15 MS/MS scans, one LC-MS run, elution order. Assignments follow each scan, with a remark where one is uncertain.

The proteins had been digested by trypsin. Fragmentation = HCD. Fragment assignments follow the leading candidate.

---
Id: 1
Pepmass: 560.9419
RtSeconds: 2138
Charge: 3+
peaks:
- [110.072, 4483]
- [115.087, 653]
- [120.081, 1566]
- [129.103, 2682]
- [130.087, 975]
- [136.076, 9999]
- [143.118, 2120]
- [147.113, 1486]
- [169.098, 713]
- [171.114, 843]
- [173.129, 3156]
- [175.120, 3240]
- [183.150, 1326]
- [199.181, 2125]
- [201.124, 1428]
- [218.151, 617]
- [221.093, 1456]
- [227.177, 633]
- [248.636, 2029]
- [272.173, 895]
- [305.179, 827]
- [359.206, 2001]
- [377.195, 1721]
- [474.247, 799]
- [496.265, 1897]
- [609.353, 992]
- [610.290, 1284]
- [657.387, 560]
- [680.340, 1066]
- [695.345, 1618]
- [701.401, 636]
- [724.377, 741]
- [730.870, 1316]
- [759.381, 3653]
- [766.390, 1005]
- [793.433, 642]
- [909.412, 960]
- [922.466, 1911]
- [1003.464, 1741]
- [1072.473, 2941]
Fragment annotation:
175.120  y1
272.173  y2
359.206  y3
496.265  y4
248.636  y4(2+)
609.353  y5
305.179  y5(2+)
695.345  y13(2+)
730.870  y14(2+)
759.381  y15(2+)
221.093  b2
1072.473  b11
143.118  int(GI-28)
171.114  int(GI)
110.072  immonium H
136.076  immonium Y
Peptide candidates:
1. YGAGIGPGVYDIHSPR with a sodium ion in place of a proton (+21.982 Da) (unlocalised) (confidence 90%)

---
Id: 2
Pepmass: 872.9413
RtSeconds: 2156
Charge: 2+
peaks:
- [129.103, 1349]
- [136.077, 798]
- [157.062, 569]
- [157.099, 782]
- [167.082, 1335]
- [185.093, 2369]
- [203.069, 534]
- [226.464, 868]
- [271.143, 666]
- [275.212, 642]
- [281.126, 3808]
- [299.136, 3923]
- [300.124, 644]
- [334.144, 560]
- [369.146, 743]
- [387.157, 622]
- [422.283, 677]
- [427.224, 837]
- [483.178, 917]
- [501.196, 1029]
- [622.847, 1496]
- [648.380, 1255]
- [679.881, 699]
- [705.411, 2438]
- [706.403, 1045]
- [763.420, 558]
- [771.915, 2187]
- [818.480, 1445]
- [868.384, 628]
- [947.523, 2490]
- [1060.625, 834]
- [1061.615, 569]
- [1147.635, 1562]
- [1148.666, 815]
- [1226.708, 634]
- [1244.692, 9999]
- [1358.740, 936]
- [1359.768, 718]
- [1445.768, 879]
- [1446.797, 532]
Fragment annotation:
275.212  y2
422.283  y3
648.380  y5
705.411  y6
818.480  y7
947.523  y8
1060.625  y9
1147.635  y10
1244.692  y11
622.847  y11(2+)
1358.740  y12
679.881  y12(2+)
1445.768  y13
771.915  y14(2+)
203.069  b2
300.124  b3
387.157  b4
501.196  b5
129.103  y1-18
1226.708  y11-18
369.146  b4-18
483.178  b5-18
157.099  int(PS-28)
167.082  int(PS-18)
185.093  int(PS)
281.126  int(PSN-18)
299.136  int(PSN)
427.224  int(PSIE)
Peptide candidates:
1. SN(+0.98)PSNPSIELGPEFKK (confidence 95%)
Error: +0.1 ppm
Matched intensity: 85%
Stretches of unproven order: S1-N2, P12-E13

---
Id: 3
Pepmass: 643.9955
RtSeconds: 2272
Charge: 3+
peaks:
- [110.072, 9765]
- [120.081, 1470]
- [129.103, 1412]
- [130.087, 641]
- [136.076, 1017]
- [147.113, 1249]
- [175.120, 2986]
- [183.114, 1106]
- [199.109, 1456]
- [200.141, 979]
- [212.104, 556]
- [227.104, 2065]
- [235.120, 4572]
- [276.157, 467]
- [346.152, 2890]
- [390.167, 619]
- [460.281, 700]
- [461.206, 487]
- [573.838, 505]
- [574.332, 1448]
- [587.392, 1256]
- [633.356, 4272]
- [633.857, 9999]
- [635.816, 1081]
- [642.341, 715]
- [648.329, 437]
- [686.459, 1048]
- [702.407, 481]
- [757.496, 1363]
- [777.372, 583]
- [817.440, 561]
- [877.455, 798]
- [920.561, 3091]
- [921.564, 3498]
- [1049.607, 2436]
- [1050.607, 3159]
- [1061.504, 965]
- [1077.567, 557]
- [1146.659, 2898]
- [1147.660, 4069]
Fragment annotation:
175.120  y1
648.329  y6
777.372  y7
200.141  b2
183.114  b2-17
110.072  immonium H
Peptide candidates:
1. KAME(+14.02)SLASALHEVSSEAR (confidence 25%)
2. KAMESLASALHE(+14.02)VSSEAR (confidence 5%)
Localization is not certain.

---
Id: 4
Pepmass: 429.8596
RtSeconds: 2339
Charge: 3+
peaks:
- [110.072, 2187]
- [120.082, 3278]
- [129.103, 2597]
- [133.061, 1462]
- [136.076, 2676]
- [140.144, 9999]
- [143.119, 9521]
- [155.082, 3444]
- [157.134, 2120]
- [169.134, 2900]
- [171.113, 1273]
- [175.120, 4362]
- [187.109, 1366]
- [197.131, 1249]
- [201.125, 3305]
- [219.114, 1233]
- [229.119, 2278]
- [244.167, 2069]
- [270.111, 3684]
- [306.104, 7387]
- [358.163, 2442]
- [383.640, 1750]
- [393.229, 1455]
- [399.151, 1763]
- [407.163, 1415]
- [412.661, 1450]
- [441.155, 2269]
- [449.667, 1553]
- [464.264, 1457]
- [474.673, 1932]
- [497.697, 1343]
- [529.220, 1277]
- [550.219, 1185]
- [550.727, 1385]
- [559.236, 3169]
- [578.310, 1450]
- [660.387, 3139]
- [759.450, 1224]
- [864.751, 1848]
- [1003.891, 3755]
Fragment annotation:
175.120  y1
393.229  y3
464.264  y4
578.310  y5
559.236  y10(2+)
171.113  b2
407.163  y7-17(2+)
550.727  y10-17(2+)
143.119  a2
120.082  immonium F
Peptide candidates:
1. GISAEDVNAAFR + a calcium ion in place of two protons (+37.947 Da) (site open) (confidence 20%)
2. GLSAEDVNAAFR + a calcium ion in place of two protons (+37.947 Da) (site open) (confidence 20%)
These differ only by I and L, which have the same mass.

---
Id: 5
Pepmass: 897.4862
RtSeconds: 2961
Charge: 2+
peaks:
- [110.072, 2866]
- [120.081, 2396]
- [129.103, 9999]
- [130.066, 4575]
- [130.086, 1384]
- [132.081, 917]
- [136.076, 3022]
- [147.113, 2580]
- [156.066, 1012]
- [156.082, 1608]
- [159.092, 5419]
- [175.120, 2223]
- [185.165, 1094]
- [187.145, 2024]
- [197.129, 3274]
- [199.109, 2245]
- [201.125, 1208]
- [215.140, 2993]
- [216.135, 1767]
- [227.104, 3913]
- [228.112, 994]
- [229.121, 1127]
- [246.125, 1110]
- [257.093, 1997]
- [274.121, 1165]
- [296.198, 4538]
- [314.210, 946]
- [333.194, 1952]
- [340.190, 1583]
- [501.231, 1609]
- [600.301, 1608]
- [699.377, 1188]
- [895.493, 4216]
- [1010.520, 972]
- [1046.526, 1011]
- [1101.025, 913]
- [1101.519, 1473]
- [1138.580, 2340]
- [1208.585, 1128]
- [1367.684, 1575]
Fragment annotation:
147.113  y1
501.231  y5
600.301  y6
699.377  y7
895.493  y9
1010.520  y10
1138.580  y12
1367.684  y14
215.140  b2
314.210  b3
129.103  y1-18
130.086  y1-17
197.129  b2-18
296.198  b3-18
187.145  a2
Peptide candidates:
1. ITVITQGADPVVVAEN(-17.03)GK (confidence 70%)

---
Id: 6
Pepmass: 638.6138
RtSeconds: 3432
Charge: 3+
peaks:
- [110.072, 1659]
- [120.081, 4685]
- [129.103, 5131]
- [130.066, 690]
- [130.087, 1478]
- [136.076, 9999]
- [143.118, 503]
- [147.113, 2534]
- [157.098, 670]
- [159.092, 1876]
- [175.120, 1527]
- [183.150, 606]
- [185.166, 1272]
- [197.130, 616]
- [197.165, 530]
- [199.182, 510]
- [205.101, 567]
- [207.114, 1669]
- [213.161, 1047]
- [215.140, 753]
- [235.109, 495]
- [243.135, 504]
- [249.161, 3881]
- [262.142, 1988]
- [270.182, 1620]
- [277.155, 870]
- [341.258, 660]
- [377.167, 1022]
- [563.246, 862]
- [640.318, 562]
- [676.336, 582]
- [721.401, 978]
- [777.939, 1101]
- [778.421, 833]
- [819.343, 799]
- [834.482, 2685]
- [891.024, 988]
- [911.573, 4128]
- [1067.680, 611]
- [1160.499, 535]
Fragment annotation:
147.113  y1
262.142  y2
377.167  y3
563.246  y4
676.336  y5
819.343  y13(2+)
277.155  b2
129.103  y1-18
130.087  y1-17
249.161  a2
207.114  int(SF-28)
235.109  int(SF)
120.081  immonium F
136.076  immonium Y
159.092  immonium W
Peptide candidates:
1. IYSFNEGNYQLWDDK with a sodium ion in place of a proton (+21.982 Da); the site is not settled (confidence 40%)

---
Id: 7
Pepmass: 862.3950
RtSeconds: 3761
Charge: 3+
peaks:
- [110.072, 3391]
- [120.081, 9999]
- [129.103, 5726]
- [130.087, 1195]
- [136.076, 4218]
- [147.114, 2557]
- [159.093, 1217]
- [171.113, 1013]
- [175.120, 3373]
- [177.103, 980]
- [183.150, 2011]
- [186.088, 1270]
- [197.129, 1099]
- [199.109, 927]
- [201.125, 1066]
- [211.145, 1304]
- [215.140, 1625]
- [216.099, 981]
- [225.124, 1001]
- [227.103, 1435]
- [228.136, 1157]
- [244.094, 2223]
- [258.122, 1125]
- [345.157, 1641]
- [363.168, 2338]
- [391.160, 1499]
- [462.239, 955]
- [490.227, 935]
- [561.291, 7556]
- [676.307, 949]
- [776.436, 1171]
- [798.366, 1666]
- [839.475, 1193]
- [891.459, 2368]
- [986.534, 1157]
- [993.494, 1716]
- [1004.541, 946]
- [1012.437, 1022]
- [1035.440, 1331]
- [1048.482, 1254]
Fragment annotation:
147.114  y1
561.291  y5
993.494  y9
798.366  y15(2+)
1048.482  y20(2+)
244.094  b3
391.160  b4
490.227  b5
129.103  y1-18
130.087  y1-17
216.099  a3
363.168  a4
462.239  a5
228.136  int(VQ)
120.081  immonium F
Peptide candidates:
1. ADGFVVQTGDPEGPAEGFIDPSTEK, carrying a sodium ion in place of a proton (+21.982 Da) at an undetermined site (confidence 40%)

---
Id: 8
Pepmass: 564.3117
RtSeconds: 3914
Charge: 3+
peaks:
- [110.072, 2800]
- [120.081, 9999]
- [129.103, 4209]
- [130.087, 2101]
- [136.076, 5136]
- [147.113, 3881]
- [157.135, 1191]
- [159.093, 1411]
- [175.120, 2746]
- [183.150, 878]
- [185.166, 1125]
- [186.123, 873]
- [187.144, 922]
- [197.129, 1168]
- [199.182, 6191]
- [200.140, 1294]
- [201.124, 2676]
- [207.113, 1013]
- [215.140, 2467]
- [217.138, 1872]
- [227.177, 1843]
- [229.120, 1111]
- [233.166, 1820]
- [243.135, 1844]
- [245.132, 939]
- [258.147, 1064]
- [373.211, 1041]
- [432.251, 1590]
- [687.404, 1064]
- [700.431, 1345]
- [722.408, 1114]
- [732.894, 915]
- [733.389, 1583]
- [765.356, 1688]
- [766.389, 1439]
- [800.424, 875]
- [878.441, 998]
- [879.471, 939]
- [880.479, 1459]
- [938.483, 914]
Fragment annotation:
147.113  y1
700.431  y6
938.483  y8
732.894  y13(2+)
227.177  b2
129.103  y1-18
130.087  y1-17
258.147  y2-18
186.123  y3-18(2+)
199.182  a2
733.389  y13(2+) M+1
Peptide candidates:
1. LLELANVTDPTILEK with a sodium ion in place of a proton (+21.982 Da); the site is not settled (confidence 40%)

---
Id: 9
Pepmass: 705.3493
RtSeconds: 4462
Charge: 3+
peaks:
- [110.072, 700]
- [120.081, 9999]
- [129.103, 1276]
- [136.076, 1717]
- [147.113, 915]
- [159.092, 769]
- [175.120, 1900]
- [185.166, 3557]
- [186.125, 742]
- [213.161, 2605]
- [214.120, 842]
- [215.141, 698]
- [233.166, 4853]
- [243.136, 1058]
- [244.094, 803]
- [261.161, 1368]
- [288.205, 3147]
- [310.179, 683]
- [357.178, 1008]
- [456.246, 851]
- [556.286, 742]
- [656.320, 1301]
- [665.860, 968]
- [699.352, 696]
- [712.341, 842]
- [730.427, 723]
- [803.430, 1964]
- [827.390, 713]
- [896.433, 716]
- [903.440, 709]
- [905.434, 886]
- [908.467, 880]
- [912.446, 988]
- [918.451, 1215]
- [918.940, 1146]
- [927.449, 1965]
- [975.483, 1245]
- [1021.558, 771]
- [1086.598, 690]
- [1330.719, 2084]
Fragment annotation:
175.120  y1
288.205  y2
803.430  y7
918.451  y8
975.483  y9
827.390  y15(2+)
927.449  y17(2+)
261.161  b2
918.940  y17-17(2+)
233.166  a2
699.352  parent-18(3+)
215.141  int(LT)
243.136  int(EL)
120.081  immonium F
Peptide candidates:
1. FLSLTEPSLLGDSGELEIR with a calcium ion in place of two protons (+37.947 Da) (unlocalised) (confidence 40%)

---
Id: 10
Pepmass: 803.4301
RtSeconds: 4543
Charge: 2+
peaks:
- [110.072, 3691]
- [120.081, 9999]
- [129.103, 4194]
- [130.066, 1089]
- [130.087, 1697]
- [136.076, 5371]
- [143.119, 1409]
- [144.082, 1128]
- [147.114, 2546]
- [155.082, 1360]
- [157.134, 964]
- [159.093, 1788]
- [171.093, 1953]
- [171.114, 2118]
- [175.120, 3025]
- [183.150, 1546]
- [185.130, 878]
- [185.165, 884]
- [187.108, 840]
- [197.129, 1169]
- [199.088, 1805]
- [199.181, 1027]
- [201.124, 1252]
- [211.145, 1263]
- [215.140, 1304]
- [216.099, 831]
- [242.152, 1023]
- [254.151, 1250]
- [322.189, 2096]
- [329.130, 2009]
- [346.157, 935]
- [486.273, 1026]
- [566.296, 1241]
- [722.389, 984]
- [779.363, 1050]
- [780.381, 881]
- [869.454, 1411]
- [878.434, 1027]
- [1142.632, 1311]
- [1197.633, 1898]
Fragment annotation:
147.114  y1
566.296  y5
722.389  y6
171.114  b2
129.103  y1-18
130.087  y1-17
201.124  y2-17
143.119  a2
136.076  immonium Y
159.093  immonium W
Peptide candidates:
1. IGGRLNWSRNYAAK (confidence 35%)

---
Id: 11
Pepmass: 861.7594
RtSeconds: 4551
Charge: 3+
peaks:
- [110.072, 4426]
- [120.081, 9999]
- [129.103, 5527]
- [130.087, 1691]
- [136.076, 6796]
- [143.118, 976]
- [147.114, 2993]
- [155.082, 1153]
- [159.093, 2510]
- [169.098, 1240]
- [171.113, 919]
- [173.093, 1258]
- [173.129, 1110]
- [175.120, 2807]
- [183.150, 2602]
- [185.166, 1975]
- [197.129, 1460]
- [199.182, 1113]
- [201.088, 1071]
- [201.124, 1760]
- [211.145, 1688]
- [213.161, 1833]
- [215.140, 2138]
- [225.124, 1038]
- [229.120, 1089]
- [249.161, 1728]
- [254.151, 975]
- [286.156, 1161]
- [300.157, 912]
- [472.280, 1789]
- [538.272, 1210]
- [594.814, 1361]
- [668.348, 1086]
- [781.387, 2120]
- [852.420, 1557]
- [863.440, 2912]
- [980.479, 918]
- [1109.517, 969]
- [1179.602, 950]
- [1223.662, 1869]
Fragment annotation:
147.114  y1
781.387  y8
852.420  y9
980.479  y10
1109.517  y11
213.161  b2
129.103  y1-18
130.087  y1-17
185.166  a2
120.081  immonium F
136.076  immonium Y
Peptide candidates:
1. VLYEVFPMSFLM(+15.99)EQAGGQSFTGK isolated at M+1 (confidence 55%)
2. VLYEVFPM(+15.99)SFLMEQAGGQSFTGK isolated at M+1 (confidence 25%)
Localization is not certain.

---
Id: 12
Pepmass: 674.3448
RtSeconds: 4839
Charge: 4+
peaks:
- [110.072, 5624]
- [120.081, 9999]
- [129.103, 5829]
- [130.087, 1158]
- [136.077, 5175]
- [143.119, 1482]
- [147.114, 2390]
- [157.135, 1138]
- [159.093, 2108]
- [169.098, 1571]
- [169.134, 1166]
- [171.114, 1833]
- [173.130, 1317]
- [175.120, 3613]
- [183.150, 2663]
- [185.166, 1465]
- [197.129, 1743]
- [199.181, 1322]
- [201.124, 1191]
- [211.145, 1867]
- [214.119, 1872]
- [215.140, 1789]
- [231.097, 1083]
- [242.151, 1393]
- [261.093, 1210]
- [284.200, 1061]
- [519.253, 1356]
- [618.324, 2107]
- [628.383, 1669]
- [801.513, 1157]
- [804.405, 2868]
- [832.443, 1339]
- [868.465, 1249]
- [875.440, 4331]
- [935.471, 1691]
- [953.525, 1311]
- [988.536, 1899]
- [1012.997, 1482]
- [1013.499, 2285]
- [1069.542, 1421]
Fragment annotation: none
Peptide candidates: unassigned

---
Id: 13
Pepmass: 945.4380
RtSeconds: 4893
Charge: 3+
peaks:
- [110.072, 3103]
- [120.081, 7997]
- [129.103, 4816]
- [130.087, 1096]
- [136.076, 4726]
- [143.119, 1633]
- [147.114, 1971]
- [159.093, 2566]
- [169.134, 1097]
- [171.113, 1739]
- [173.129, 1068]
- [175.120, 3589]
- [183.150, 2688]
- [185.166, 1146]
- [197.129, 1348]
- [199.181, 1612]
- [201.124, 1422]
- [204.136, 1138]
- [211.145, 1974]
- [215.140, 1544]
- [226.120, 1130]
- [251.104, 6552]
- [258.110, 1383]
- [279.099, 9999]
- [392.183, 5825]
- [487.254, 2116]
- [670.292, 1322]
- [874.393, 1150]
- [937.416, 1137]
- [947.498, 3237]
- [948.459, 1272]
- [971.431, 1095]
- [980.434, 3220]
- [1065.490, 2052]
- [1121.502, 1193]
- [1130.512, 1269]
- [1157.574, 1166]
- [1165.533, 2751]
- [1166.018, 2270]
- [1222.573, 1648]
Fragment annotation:
147.114  y1
204.136  y2
487.254  y5
874.393  y17(2+)
980.434  y19(2+)
1065.490  y21(2+)
1165.533  y23(2+)
279.099  b2
392.183  b3
129.103  y1-18
130.087  y1-17
971.431  y19-18(2+)
1121.502  y22-17(2+)
251.104  a2
143.119  int(GL-28)
171.113  int(GL)
173.129  int(IS-28)
183.150  int(LP-28)
201.124  int(IS)
211.145  int(LP)
258.110  int(AEG)
120.081  immonium F
136.076  immonium Y
Peptide candidates:
1. DYLIAEGLPDVDISTTGVSSFEGPEGK and a potassium ion in place of a proton (+37.956 Da), position not fixed by the fragments (confidence 40%)

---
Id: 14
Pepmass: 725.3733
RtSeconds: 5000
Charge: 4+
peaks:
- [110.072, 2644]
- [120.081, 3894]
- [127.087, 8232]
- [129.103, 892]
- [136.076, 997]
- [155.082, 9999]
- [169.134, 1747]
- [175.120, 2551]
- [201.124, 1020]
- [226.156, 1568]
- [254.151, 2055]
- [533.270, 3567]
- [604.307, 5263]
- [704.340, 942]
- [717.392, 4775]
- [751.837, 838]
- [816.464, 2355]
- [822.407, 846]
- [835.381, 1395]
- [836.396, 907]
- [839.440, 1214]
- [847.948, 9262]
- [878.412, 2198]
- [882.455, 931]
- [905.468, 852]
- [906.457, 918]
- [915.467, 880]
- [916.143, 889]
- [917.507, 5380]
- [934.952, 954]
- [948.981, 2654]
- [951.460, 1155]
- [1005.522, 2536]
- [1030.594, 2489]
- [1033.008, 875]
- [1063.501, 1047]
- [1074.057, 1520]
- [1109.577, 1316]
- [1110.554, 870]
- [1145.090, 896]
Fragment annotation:
175.120  y1
533.270  y5
604.307  y6
717.392  y7
816.464  y8
917.507  y9
1030.594  y10
905.468  y17(2+)
948.981  y18(2+)
1005.522  y19(2+)
1074.057  y20(2+)
1109.577  y21(2+)
1145.090  y22(2+)
839.440  y24(3+)
882.455  y25(3+)
915.467  y26(3+)
155.082  b2
254.151  b3
878.412  b17(2+)
934.952  b18(2+)
1033.008  b20-18(2+)
127.087  a2
226.156  a3
201.124  int(LS)
110.072  immonium H
120.081  immonium F
Peptide candidates:
1. GPVENLAAHLSDPFGNNLLTVIAGTAER plus a sodium ion in place of a proton (+21.982 Da), site not determined (confidence 90%)

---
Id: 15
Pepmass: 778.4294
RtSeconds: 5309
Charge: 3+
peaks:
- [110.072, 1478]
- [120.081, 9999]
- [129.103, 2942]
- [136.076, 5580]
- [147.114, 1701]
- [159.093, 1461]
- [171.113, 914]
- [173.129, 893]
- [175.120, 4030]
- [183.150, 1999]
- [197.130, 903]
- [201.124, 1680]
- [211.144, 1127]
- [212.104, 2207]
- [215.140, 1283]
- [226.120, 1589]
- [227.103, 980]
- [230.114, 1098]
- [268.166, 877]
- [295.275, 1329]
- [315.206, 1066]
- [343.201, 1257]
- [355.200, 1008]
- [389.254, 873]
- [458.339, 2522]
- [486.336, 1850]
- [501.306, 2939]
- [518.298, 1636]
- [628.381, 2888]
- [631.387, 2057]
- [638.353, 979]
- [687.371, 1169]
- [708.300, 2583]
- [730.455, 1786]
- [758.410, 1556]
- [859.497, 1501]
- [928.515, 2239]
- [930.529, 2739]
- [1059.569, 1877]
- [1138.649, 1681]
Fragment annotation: none
Peptide candidates: unidentified